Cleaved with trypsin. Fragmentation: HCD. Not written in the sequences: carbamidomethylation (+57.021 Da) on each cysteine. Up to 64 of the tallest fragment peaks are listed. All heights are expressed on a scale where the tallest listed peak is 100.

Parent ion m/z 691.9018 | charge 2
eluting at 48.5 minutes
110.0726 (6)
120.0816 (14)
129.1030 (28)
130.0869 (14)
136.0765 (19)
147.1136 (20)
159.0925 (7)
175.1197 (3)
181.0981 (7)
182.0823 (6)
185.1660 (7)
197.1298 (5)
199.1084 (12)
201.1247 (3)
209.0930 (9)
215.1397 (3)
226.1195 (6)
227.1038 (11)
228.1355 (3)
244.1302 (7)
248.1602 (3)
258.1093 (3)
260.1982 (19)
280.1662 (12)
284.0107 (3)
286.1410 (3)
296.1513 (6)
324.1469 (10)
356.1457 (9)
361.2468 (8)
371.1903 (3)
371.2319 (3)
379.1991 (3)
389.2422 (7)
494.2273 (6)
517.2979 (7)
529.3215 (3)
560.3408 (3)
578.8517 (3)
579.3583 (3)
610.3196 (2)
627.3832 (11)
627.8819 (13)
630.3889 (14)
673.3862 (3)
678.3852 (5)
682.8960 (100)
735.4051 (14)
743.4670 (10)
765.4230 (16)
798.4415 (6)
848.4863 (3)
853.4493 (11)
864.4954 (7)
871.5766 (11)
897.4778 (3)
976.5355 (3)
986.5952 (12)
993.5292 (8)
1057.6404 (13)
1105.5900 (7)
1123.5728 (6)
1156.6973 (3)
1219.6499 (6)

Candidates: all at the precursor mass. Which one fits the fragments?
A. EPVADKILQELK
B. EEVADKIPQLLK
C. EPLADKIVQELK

Result: A, EPVADKILQELK. Count the b and y ions that match: 14 for A, 3 for B and 8 for C.

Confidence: confident
Fragment ions: precursor-H2O++ 682.90 | y1-H2O 129.10 | y1 147.11 | y2 260.20 | b7-H2O 735.41 | y5 630.39 | y1-NH3 130.09 | y9 1057.64 | y11++ isotope 627.88 | y8 986.60 | a2 199.11 | y11++ 627.38 | b2 227.10 | y7 871.58 | y6 743.47 | b2-H2O 209.09 | int(DK) 244.13 | b10-H2O 1105.59 | y3 389.24 | y4 517.30 | b11-NH3 1219.65 | b5-H2O 494.23 | int(PV) 197.13 | y3-H2O 371.23 | b9-H2O 976.54 | b8-H2O 848.49 | y10 1156.70 | y10++ isotope 579.36 | int(VAD) 286.14 | int(QE) 258.11 | y10++ 578.85 | b4-H2O 379.20 | y9++ 529.32